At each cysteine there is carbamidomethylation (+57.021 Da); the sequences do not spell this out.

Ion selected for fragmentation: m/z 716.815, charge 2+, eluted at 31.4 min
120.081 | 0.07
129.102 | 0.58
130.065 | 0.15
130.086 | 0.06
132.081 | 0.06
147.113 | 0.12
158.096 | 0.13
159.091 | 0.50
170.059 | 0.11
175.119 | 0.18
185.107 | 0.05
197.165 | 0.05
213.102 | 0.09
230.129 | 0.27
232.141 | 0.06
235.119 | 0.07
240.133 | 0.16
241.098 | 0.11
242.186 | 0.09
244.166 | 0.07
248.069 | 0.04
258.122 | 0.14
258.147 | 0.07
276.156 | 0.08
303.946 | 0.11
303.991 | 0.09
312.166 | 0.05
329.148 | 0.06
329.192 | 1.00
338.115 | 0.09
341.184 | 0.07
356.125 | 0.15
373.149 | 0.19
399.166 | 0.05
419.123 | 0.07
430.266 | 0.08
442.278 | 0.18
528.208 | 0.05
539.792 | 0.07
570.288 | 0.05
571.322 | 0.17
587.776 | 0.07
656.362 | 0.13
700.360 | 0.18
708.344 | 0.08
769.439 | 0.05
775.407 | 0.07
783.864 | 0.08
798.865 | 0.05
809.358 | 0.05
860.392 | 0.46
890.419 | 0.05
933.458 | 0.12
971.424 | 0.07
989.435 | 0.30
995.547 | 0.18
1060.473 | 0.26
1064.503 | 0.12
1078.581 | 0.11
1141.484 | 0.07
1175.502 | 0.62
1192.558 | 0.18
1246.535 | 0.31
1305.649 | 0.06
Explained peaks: 175.119: y1 +R, 232.141: y2 +G, 329.192: y3 +P, 442.278: y4 +I, 571.322: y5 +E, 700.360: y6 +E, 860.392: y7 +C, 989.435: y8 +E, 1060.473: y9 +A, 1175.502: y10 +D, 1246.535: y11 +A, 258.122: b2 +WA, 373.149: b3 +D, 312.166: y3-NH3, 971.424: y8-H2O, 230.129: a2, 419.123: internal ECE, 159.091: immonium W
Putative peptide: WADAECEEIPGR (99%)
Molecular formula: C60H89N17O22S
Theoretical neutral mass: 1431.6089 Da
Intensity explained: 53%
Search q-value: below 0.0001
From protein: Tumor necrosis factor receptor superfamily member 16 (NGFR, P08138)
Location: 183-194
Taxon: Homo sapiens
Precursor neutral mass: 1431.615 Da
Residues the ladder does not order: none

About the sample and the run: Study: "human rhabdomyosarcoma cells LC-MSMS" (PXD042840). The sample material stems from Homo sapiens. Sample details: strain: RD cell line; EV-A71 strain H; material: cells; medium: DMEM with 2% FBS; treatment: EV-A71 infection + Pien Tze Huang; dose: 20 µg/mL Pien Tze Huang; MOI 0.01; time: 24 h. Cleavage enzyme: trypsin. The mass spectrometer used was Q Exactive HF, with HCD as the fragmentation method.